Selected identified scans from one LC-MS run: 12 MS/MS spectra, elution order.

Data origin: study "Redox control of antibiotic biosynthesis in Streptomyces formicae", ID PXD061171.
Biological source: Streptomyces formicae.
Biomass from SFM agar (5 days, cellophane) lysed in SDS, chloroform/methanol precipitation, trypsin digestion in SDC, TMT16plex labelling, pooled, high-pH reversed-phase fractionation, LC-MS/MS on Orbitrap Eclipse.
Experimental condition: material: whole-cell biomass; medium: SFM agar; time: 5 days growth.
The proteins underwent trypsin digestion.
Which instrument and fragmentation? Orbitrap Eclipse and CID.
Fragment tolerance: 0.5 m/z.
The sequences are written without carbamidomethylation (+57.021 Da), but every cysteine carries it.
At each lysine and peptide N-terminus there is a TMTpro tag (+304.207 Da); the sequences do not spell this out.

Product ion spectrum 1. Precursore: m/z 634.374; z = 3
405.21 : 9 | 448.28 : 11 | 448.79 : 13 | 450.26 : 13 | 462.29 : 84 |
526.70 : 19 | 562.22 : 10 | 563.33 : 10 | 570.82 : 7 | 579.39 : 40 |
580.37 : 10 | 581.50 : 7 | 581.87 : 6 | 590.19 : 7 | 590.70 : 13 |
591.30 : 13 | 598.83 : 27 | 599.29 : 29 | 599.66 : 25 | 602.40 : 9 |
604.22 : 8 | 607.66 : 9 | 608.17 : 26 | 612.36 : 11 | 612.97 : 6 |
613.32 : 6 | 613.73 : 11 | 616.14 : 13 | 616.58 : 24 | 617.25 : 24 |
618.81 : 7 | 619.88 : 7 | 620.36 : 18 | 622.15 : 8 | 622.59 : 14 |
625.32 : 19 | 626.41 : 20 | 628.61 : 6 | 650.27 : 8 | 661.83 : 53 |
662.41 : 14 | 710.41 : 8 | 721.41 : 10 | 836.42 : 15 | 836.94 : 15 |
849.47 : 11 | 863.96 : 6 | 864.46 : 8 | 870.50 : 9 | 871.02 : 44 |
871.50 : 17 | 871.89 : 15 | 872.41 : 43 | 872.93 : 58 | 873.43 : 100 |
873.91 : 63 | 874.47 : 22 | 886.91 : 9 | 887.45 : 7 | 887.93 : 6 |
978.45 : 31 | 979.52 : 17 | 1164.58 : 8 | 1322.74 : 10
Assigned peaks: 579.39 -> y_5, 650.27 -> y_6 +A, 721.41 -> y_7 +A, 849.47 -> y_8 +Q, 978.45 -> y_9 +E, 1164.58 -> y_11 +AD, 462.29 -> b_3++ +KAD, 626.41 -> b_6++ +EQA, 1322.74 -> b_7 +A, 661.83 -> b_7++, 710.41 -> b_8++ +P, 864.46 -> b_11++ +PPL, 628.61 -> precursor-H2O+++, 580.37 -> y_5 isotope, 979.52 -> y_9 isotope
Candidate sequences:
1. KADEQAAPPPLR (confidence 99%)
Formula: C72[13C]14H143N19[15N]4O24; Share of listed intensity explained: 27%

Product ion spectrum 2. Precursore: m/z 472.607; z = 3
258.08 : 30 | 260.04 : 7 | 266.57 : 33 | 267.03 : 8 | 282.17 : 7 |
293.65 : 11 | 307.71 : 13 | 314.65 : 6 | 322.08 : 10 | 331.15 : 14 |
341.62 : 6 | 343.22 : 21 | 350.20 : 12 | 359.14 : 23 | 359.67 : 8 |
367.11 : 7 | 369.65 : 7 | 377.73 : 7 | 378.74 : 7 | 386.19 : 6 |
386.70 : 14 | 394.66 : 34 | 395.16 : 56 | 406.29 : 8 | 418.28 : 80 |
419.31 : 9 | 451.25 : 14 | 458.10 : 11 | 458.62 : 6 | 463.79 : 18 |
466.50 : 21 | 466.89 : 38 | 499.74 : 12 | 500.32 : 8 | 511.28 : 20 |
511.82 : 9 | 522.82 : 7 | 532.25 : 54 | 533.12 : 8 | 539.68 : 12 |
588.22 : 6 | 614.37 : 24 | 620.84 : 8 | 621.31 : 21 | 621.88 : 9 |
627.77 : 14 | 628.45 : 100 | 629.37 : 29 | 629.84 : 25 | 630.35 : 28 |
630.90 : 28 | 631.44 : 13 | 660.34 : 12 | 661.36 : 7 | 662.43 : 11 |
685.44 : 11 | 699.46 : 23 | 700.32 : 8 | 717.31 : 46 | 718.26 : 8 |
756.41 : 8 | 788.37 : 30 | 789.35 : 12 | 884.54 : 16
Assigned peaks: 395.16 -> y_3 +GYR, 532.25 -> y_4 +H, 266.57 -> y_4++, 660.34 -> y_5 +Q, 331.15 -> y_5++, 717.31 -> y_6 +G, 359.14 -> y_6++, 788.37 -> y_7 +A, 394.66 -> y_7++, 451.25 -> y_8++ +L, 499.74 -> y_9++ +P, 418.28 -> b_1 +L, 628.45 -> b_3 +PL, 699.46 -> b_4 +A, 756.41 -> b_5 +G, 884.54 -> b_6 +Q, 511.28 -> b_7++ +H, 621.31 -> b_9++ +GY, 466.89 -> precursor-H2O+++, 419.31 -> b_1 isotope, 533.12 -> y_4 isotope, 629.37 -> b_3 isotope, 661.36 -> y_5 isotope, 718.26 -> y_6 isotope, 789.35 -> y_7 isotope
Candidate sequences:
1. LPLAGQHGYR (confidence 99%)
Formula: C58[13C]7H103N17[15N]2O16; Share of listed intensity explained: 60%

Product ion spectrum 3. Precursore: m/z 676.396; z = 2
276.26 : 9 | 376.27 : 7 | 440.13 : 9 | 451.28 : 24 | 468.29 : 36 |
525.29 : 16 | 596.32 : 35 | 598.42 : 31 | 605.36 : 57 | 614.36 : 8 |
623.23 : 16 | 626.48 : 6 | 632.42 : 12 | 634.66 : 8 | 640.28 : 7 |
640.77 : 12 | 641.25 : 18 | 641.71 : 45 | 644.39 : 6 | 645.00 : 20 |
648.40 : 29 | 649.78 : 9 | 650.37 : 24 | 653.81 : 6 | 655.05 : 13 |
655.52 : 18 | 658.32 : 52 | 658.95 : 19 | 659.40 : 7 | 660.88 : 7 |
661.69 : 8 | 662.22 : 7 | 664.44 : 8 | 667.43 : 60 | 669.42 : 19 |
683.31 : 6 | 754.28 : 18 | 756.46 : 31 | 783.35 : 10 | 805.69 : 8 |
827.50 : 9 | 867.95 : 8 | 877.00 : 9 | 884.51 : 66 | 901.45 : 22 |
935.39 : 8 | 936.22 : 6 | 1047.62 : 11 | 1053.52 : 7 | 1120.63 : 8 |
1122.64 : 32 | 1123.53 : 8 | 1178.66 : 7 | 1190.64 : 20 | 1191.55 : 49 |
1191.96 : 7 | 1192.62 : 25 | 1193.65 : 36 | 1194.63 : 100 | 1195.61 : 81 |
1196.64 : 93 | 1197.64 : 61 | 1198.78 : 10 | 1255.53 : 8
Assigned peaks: 451.28 -> y_1 +K, 598.42 -> y_2 +F, 669.42 -> y_3 +A, 756.46 -> y_4 +S, 827.50 -> y_5 +A, 884.51 -> y_6 +G, 468.29 -> b_1 +Y, 525.29 -> b_2 +G, 596.32 -> b_3 +A, 683.31 -> b_4 +S, 754.28 -> b_5 +A, 901.45 -> b_6 +F, 440.13 -> a_1, 667.43 -> precursor-H2O++
Candidate sequences:
1. YGASAFK (confidence 99%)
Formula: C51[13C]14H100N10[15N]4O16; Share of listed intensity explained: 27%

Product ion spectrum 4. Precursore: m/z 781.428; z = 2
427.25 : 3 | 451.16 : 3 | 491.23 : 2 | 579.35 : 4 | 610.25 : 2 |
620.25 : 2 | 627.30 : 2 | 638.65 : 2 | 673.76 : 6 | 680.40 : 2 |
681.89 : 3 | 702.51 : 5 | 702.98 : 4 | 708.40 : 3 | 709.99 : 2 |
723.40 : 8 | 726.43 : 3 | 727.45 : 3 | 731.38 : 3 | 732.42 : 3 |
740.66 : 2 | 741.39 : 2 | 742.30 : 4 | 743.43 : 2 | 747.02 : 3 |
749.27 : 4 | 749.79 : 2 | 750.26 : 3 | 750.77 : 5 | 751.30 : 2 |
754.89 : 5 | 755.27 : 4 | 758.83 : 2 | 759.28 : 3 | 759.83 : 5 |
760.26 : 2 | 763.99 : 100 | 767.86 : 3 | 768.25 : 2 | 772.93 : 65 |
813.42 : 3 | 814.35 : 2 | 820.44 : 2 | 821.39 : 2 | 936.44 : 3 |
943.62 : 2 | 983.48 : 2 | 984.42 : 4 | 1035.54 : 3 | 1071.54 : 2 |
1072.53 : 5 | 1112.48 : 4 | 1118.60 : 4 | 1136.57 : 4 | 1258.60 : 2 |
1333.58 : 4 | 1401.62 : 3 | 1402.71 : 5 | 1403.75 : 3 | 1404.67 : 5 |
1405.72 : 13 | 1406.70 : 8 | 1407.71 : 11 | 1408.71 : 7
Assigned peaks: 451.16 -> y_1 +K, 579.35 -> y_3 +GA, 742.30 -> y_4 +Y, 813.42 -> y_5 +A, 1071.54 -> y_7 +EE, 491.23 -> b_1 +W, 620.25 -> b_2 +E, 749.27 -> b_3 +E, 820.44 -> b_4 +A, 983.48 -> b_5 +Y, 731.38 -> b_3-H2O, 743.43 -> y_4 isotope
Candidate sequences:
1. WEEAYGAK (confidence 99%)
Formula: C60[13C]14H110N12[15N]4O20; Share of listed intensity explained: 8%

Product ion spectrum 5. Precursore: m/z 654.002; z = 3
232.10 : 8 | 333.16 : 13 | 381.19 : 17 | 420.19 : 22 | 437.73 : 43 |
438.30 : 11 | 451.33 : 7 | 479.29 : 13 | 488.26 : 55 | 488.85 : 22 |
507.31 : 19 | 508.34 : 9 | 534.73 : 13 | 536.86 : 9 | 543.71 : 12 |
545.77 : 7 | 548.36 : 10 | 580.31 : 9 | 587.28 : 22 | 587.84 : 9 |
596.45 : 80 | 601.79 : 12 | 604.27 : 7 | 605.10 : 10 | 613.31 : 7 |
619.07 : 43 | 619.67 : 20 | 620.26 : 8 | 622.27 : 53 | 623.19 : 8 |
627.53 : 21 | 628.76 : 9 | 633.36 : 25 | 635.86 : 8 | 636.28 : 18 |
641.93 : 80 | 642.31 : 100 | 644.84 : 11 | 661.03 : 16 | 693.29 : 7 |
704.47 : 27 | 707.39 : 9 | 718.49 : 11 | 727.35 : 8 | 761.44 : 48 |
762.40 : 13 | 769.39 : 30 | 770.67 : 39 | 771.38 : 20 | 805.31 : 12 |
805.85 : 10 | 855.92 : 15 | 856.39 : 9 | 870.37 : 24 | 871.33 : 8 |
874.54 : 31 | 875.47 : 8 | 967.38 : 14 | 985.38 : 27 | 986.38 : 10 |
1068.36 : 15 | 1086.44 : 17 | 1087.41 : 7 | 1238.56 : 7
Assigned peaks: 232.10 -> y_2 +GR, 333.16 -> y_3 +T, 420.19 -> y_4 +S, 507.31 -> y_5 +S, 622.27 -> y_6 +D, 769.39 -> y_7 +F, 870.37 -> y_8 +T, 985.38 -> y_9 +D, 1086.44 -> y_10 +T, 543.71 -> y_10++, 633.36 -> b_3 +INT, 704.47 -> b_4 +A, 761.44 -> b_5 +G, 874.54 -> b_6 +L, 437.73 -> b_6++, 488.26 -> b_7++ +T, 545.77 -> b_8++ +D, 596.45 -> b_9++ +T, 727.35 -> b_11++ +FD, 770.67 -> b_12++ +S, 604.27 -> y_6-H2O, 967.38 -> y_9-H2O, 534.73 -> y_10-H2O++, 1238.56 -> y_12-H2O, 536.86 -> b_8-H2O++, 587.28 -> b_9-H2O++, 661.03 -> b_10-H2O++, 718.49 -> b_11-H2O++, 855.92 -> b_14-H2O++, 623.19 -> y_6 isotope, 762.40 -> b_5 isotope, 871.33 -> y_8 isotope, 875.47 -> b_6 isotope, 986.38 -> y_9 isotope, 1087.41 -> y_10 isotope
Candidate sequences:
1. INTAGLTDTFDSSTGR (confidence 99%)
Formula: C76[13C]7H135N21[15N]2O31; Share of listed intensity explained: 58%

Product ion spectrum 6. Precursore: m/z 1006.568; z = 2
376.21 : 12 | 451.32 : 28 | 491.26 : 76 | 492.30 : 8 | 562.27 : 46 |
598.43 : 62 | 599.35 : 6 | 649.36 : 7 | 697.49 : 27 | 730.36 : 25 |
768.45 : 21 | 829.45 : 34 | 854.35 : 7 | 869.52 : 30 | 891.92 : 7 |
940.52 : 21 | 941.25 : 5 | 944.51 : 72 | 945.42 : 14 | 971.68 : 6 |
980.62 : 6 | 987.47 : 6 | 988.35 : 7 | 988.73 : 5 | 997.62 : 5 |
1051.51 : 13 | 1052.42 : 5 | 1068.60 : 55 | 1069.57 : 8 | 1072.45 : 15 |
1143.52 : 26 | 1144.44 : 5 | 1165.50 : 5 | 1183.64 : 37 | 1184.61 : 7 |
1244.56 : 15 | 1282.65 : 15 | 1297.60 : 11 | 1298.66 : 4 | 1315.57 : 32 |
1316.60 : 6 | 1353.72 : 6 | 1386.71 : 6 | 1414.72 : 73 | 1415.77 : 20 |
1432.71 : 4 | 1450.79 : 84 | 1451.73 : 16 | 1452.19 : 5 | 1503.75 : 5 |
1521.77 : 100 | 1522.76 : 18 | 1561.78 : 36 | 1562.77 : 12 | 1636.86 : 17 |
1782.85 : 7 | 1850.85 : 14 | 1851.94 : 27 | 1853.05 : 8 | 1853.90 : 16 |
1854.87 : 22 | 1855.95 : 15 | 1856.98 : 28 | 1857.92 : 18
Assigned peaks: 451.32 -> y_1 +K, 598.43 -> y_2 +F, 697.49 -> y_3 +V, 768.45 -> y_4 +A, 869.52 -> y_5 +T, 940.52 -> y_6 +A, 1068.60 -> y_7 +Q, 1183.64 -> y_8 +D, 1282.65 -> y_9 +V, 1353.72 -> y_10 +A, 1450.79 -> y_11 +P, 1521.77 -> y_12 +A, 1636.86 -> y_13 +D, 376.21 -> b_1 +A, 491.26 -> b_2 +D, 562.27 -> b_3 +A, 730.36 -> b_5 +PA, 829.45 -> b_6 +V, 944.51 -> b_7 +D, 1072.45 -> b_8 +Q, 1143.52 -> b_9 +A, 1244.56 -> b_10 +T, 1315.57 -> b_11 +A, 1414.72 -> b_12 +V, 1561.78 -> b_13 +F, 1051.51 -> y_7-NH3, 1165.50 -> y_8-H2O, 1432.71 -> y_11-H2O, 1503.75 -> y_12-H2O, 1297.60 -> b_11-H2O, 1386.71 -> a_12, 997.62 -> precursor-H2O++, 492.30 -> b_2 isotope, 599.35 -> y_2 isotope, 945.42 -> b_7 isotope, 1052.42 -> y_7-NH3 isotope, 1069.57 -> y_7 isotope, 1144.44 -> b_9 isotope, 1184.61 -> y_8 isotope, 1316.60 -> b_11 isotope, 1415.77 -> b_12 isotope, 1451.73 -> y_11 isotope, 1522.76 -> y_12 isotope, 1562.77 -> b_13 isotope
Candidate sequences:
1. ADAPAVDQATAVFK (confidence 99%)
Formula: C78[13C]14H148N18[15N]4O27; Share of listed intensity explained: 84%

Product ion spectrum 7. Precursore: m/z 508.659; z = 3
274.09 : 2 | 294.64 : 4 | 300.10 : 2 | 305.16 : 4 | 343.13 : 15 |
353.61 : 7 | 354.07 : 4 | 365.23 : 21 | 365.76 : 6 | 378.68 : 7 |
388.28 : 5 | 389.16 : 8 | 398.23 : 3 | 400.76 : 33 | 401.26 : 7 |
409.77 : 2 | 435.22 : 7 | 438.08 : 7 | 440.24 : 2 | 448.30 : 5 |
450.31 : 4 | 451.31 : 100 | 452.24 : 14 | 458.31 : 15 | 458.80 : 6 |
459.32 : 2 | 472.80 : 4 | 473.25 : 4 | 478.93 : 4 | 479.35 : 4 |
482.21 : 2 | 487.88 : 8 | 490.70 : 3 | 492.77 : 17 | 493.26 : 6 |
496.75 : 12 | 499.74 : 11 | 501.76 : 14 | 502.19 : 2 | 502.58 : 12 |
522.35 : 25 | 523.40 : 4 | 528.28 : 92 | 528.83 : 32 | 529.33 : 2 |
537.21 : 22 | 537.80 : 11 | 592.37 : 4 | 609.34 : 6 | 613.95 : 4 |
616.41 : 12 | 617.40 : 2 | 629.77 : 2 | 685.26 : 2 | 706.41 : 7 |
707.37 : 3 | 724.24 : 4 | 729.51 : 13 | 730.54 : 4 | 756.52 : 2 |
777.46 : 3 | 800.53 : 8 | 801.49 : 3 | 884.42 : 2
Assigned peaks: 451.31 -> y_1 +K, 522.35 -> y_2 +A, 609.34 -> y_3 +S, 398.23 -> y_5++ +AD, 616.41 -> b_3 +VVL, 729.51 -> b_4 +L, 365.23 -> b_4++, 800.53 -> b_5 +A, 400.76 -> b_5++, 458.31 -> b_6++ +D, 501.76 -> b_7++ +S, 537.21 -> b_8++ +A, 592.37 -> y_3-NH3, 492.77 -> b_7-H2O++, 528.28 -> b_8-H2O++, 452.24 -> y_1 isotope, 523.40 -> y_2 isotope, 617.40 -> b_3 isotope, 730.54 -> b_4 isotope, 801.49 -> b_5 isotope
Candidate sequences:
1. VVLLADSAK (confidence 99%)
Formula: C57[13C]14H124N12[15N]4O19; Share of listed intensity explained: 62%

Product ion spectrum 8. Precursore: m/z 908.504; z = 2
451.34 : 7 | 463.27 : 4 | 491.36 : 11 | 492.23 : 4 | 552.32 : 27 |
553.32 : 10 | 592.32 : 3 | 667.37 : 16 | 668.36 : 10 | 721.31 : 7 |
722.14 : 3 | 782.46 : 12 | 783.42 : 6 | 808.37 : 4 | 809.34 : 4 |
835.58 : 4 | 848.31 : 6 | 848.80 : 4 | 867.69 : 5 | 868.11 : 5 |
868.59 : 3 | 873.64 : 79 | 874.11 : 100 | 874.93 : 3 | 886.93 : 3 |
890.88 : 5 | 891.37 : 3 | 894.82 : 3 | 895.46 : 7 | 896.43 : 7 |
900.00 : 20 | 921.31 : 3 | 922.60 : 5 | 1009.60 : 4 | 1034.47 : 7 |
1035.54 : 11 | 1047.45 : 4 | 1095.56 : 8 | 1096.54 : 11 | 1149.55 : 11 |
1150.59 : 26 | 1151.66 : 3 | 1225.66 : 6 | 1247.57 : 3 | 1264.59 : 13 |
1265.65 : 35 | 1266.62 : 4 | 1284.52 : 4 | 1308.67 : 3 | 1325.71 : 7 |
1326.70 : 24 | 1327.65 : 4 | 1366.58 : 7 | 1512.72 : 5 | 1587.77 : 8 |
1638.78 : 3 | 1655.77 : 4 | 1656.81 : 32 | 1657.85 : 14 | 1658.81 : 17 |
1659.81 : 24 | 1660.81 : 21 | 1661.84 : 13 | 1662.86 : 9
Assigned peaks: 451.34 -> y_1 +K, 552.32 -> y_2 +T, 667.37 -> y_3 +D, 782.46 -> y_4 +D, 895.46 -> y_5 +L, 1095.56 -> y_7 +SL, 1325.71 -> y_9 +TE, 491.36 -> b_1 +W, 592.32 -> b_2 +T, 721.31 -> b_3 +E, 808.37 -> b_4 +S, 921.31 -> b_5 +L, 1034.47 -> b_6 +L, 1149.55 -> b_7 +D, 1264.59 -> b_8 +D, 1308.67 -> y_9-NH3, 1247.57 -> b_8-NH3, 463.27 -> a_1, 492.23 -> b_1 isotope, 553.32 -> y_2 isotope, 722.14 -> b_3 isotope, 783.42 -> y_4 isotope
Candidate sequences:
1. WTESLLDDTK (confidence 99%)
Formula: C69[13C]14H132N14[15N]4O26; Share of listed intensity explained: 24%

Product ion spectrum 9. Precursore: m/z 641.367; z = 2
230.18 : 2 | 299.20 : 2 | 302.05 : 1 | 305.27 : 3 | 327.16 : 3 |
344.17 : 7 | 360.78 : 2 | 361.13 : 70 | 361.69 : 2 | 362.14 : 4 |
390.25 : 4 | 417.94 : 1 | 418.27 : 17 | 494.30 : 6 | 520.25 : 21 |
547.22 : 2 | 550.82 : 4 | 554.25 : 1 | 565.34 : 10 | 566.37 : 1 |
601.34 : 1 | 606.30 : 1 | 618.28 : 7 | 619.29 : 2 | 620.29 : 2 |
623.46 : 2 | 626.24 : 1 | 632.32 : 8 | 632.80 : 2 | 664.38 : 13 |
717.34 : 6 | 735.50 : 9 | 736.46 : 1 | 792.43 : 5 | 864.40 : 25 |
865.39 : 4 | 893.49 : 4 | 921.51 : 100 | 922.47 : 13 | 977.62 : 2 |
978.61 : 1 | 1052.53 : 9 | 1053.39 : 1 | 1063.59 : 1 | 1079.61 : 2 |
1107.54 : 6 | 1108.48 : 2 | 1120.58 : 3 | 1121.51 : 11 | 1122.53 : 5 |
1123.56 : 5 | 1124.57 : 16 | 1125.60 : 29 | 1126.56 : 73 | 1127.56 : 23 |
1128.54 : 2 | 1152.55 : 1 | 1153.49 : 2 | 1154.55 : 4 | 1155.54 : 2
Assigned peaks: 361.13 -> y_2 +WR, 618.28 -> y_5 +AGE, 864.40 -> y_7 +FV, 418.27 -> b_1 +L, 565.34 -> b_2 +F, 664.38 -> b_3 +V, 735.50 -> b_4 +A, 792.43 -> b_5 +G, 921.51 -> b_6 +E, 1107.54 -> b_7 +W, 344.17 -> y_2-NH3, 390.25 -> a_1, 893.49 -> a_6, 632.32 -> precursor-H2O++, 566.37 -> b_2 isotope, 619.29 -> y_5 isotope, 736.46 -> b_4 isotope, 865.39 -> y_7 isotope, 922.47 -> b_6 isotope, 1108.48 -> b_7 isotope
Candidate sequences:
1. LFVAGEWR (confidence 99%)
Formula: C55[13C]7H93N13[15N]2O14; Share of listed intensity explained: 54%

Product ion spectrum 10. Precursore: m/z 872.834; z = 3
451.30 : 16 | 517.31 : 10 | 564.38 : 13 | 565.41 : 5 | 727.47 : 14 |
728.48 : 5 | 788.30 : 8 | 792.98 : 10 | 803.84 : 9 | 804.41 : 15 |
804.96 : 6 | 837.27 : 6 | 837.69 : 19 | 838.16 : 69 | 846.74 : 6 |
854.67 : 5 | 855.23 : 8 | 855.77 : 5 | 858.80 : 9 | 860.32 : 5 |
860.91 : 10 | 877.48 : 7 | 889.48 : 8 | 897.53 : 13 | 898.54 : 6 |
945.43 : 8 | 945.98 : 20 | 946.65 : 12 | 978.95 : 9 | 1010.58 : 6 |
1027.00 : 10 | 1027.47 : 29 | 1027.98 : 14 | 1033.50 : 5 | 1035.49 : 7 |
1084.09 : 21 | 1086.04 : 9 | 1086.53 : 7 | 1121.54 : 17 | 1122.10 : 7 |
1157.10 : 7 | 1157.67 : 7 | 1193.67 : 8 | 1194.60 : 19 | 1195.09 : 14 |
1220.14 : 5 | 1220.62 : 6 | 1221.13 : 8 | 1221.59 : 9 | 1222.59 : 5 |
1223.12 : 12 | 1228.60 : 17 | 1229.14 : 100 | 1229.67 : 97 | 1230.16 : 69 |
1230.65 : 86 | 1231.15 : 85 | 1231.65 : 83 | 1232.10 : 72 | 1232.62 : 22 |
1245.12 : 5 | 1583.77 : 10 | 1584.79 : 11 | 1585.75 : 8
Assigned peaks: 451.30 -> y_1 +K, 564.38 -> y_2 +L, 727.47 -> y_3 +Y, 897.53 -> y_5 +GL, 1010.58 -> y_6 +I, 1583.77 -> y_11, 978.95 -> y_14++ +TDR, 1086.04 -> y_16++ +TL, 877.48 -> b_6, 1033.50 -> b_7 +R, 517.31 -> b_7++, 804.41 -> b_12++, 860.91 -> b_13++ +I, 945.98 -> b_15++ +GL, 1027.47 -> b_16++ +Y, 1084.09 -> b_17++ +L, 1121.54 -> y_17++ or y_7-H2O, 565.41 -> y_2 isotope, 728.48 -> y_3 isotope, 898.54 -> y_5 isotope, 1584.79 -> y_11 isotope
Candidate sequences:
1. AATLTDRPPYSEIGLYLK (confidence 90%)
Formula: C108[13C]14H196N24[15N]4O34; Share of listed intensity explained: 20%

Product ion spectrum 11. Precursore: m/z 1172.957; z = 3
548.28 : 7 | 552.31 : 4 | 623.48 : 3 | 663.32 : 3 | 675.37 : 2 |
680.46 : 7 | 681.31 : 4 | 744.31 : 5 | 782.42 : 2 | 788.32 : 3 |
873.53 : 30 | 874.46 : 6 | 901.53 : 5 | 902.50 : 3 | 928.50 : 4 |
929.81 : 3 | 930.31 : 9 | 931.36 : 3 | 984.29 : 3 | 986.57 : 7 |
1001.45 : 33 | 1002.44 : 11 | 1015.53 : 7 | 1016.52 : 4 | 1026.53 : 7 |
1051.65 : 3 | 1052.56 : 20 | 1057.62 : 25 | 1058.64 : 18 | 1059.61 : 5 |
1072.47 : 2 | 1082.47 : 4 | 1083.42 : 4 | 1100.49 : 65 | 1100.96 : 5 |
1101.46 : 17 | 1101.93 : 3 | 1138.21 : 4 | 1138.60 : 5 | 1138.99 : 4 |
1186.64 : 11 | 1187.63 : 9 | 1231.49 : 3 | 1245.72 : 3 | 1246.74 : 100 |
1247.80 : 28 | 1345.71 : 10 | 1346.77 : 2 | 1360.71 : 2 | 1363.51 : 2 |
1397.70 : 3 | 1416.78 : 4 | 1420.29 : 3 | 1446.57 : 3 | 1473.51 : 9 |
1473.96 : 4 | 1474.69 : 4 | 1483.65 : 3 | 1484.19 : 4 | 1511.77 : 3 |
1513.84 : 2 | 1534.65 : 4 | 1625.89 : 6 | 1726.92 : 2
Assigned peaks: 552.31 -> y_2 +TK, 623.48 -> y_3 +A, 680.46 -> y_4 +G, 928.50 -> y_6 +FT, 1015.53 -> y_7 +S, 675.37 -> b_4, 788.32 -> b_5 +I, 901.53 -> b_6 +L, 1057.62 -> b_8 +GV, 1186.64 -> b_9 +E, 1511.77 -> b_12 +PEV, 1345.71 -> y_10-NH3, 873.53 -> a_6, 902.50 -> b_6 isotope, 1016.52 -> y_7 isotope, 1058.64 -> b_8 isotope, 1187.63 -> b_9 isotope, 1346.77 -> y_10-NH3 isotope
Candidate sequences:
1. GVVDILGVEPEVITGDQEAEFSFTGATK (confidence 90%)
Formula: C145[13C]14H252N32[15N]4O52; Share of listed intensity explained: 26%

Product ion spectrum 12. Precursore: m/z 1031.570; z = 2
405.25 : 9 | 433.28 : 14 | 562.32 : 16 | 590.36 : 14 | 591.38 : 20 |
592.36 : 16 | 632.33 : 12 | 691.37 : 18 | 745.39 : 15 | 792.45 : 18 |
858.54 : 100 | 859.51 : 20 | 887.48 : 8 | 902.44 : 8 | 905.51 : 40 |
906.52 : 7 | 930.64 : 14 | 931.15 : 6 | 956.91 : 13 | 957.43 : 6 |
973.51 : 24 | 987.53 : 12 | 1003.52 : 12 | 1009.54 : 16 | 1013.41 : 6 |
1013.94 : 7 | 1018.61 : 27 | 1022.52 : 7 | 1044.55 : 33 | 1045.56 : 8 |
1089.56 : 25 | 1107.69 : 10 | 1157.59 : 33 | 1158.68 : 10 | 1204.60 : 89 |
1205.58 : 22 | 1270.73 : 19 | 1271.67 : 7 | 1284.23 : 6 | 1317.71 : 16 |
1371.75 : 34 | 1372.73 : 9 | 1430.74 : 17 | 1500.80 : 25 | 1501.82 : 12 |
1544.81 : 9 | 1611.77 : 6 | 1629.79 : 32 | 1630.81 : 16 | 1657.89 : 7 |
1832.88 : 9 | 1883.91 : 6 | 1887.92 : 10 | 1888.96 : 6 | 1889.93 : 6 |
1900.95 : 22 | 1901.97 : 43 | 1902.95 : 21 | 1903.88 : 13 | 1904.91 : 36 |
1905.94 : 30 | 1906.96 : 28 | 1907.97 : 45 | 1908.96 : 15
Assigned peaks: 632.33 -> y_5, 745.39 -> y_6 +L, 858.54 -> y_7 +I, 973.51 -> y_8 +D, 1044.55 -> y_9 +A, 1157.59 -> y_10 +L, 1270.73 -> y_11 +L, 1371.75 -> y_12 +T, 1500.80 -> y_13 +E, 1629.79 -> y_14 +E, 433.28 -> b_1 +Q, 562.32 -> b_2 +E, 691.37 -> b_3 +E, 792.45 -> b_4 +T, 905.51 -> b_5 +L, 1018.61 -> b_6 +L, 1089.56 -> b_7 +A, 1204.60 -> b_8 +D, 1317.71 -> b_9 +I, 1430.74 -> b_10 +L, 1544.81 -> b_11 +N, 1657.89 -> b_12 +L, 1887.92 -> b_14 +TE, 1611.77 -> y_14-H2O, 887.48 -> b_5-H2O, 405.25 -> a_1 or y_3, 1022.52 -> precursor-H2O++, 859.51 -> y_7 isotope, 906.52 -> b_5 isotope, 1045.56 -> y_9 isotope, 1158.68 -> y_10 isotope, 1205.58 -> b_8 isotope, 1271.67 -> y_11 isotope, 1372.73 -> y_12 isotope, 1501.82 -> y_13 isotope, 1630.81 -> y_14 isotope, 1888.96 -> b_14 isotope
Candidate sequences:
1. QEETLLADILNLTER (confidence 99%)
Formula: C83[13C]7H153N21[15N]2O31; Share of listed intensity explained: 64%